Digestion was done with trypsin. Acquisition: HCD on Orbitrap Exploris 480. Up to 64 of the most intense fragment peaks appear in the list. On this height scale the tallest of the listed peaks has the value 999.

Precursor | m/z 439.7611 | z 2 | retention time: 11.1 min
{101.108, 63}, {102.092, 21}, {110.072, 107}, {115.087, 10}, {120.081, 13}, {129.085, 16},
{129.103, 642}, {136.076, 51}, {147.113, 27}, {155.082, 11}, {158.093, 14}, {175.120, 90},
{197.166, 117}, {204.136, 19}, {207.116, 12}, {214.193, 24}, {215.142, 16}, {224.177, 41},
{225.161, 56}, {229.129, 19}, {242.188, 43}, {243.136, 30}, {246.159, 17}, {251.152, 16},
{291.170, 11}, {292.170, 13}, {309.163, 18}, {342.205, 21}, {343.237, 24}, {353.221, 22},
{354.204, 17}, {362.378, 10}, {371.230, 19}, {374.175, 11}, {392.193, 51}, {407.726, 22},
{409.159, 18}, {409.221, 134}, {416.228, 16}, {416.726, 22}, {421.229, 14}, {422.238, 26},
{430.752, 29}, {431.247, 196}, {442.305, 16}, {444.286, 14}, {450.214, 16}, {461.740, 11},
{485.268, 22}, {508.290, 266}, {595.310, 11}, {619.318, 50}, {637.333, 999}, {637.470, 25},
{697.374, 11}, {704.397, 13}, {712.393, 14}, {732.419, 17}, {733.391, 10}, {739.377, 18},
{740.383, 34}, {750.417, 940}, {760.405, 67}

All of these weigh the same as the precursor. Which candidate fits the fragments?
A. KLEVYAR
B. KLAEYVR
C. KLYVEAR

KLEVYAR, choice A.

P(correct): 99%
Peak labels: a1+ = 101.108 | immonium Y = 136.076 | y1-NH3+ = 158.093 | y1+ = 175.120 | a2+ = 214.193 | LE-CO internal = 215.142 | b2-H2O+ = 224.177 | b2-NH3+ = 225.161 | y2-NH3+ = 229.129 | b2+ = 242.188 | LE internal = 243.136 | y2+ = 246.159 | LEV internal = 342.205 | a3+ = 343.237 | b3-H2O+ = 353.221 | b3-NH3+ = 354.204 | b3+ = 371.230 | y3-NH3+ = 392.193 | y3+ = 409.221 | parent-H2O++ = 430.752 | parent-NH3++ = 431.247 | y4+ = 508.290 | y5-H2O+ = 619.318 | y5+ = 637.333 | b6+ = 704.397 | y6-NH3+ = 733.391 | y6+ = 750.417